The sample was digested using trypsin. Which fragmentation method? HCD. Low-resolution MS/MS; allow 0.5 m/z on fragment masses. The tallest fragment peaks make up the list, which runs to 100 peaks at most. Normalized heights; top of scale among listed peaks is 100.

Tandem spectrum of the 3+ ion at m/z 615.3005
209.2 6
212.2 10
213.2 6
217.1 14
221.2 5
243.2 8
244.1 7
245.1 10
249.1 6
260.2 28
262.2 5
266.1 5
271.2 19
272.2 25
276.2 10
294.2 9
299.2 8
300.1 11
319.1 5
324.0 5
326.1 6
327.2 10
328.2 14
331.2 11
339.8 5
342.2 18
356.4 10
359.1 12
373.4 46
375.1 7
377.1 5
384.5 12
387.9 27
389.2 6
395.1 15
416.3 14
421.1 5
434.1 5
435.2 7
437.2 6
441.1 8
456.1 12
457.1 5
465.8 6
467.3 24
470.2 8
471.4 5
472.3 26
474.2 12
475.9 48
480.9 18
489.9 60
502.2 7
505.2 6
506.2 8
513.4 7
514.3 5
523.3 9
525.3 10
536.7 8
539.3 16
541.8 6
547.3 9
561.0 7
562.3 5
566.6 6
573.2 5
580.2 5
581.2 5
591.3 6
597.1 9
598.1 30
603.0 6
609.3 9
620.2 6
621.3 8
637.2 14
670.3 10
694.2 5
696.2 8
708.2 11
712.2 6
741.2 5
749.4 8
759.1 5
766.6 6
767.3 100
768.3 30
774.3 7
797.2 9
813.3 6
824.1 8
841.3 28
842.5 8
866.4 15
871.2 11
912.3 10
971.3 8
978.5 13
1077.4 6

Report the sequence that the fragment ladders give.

Precursor record: m/z 615.3005 | charge 3+ | neutral mass 1842.880 Da.

y ions in order from the C-terminus, measured from water plus a proton (19.018):
y2 294.2: +275.2 = a gap that fits C(+57.02) + D, or F + K/Q, or K/Q + M(+15.99) (order open)
y3 395.1: +100.9 = T
y4 523.3: +128.2 = K/Q
y5 670.3: +147.0 = F
y6 767.3: +97.0 = P
y7 866.4: +99.1 = V
Last y ion to whole peptide (MH+): 977.5 = an unresolved gap

b ladder, read from the N-terminal end, beginning with a proton (1.007):
b 342.2: +341.2 = an unresolved gap
b 470.2: +128.0 = K/Q
b 598.1: +127.9 = K/Q
b 712.2: +114.1 = N
b 841.3: +129.1 = E
b 978.5: +137.2 = H
b 1077.4: +98.9 = V

Together the steps give <341.2>(K/Q)(K/Q)NEHVPF(K/Q)T<275.2>, with each open stretch written as its mass.

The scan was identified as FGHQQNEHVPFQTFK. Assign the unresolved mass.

341.2 = FGH (calculated 341.149)
275.2 = FK (calculated 275.163)
Calculated mass 1842.880 Da; observed 1842.880 Da.

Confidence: confident
Fragment matches: 294.2 [y2], 342.2 [b3], 377.1 [y3-H2O], 395.1 [y3], 421.1 [b7 2+], 470.2 [b4], 489.9 [b8 2+], 502.2 [y8 2+], 505.2 [y4-H2O], 506.2 [y4-NH3], 523.3 [y4], 539.3 [b9 2+], 580.2 [b5-H2O], 581.2 [b5-NH3], 598.1 [b5], 609.3 [prec-H2O 3+], 670.3 [y5], 694.2 [b6-H2O], 712.2 [b6], 767.3 [y6], 768.3 [y6 M+1], 841.3 [b7], 842.5 [b7 M+1], 866.4 [y7], 978.5 [b8], 1077.4 [b9]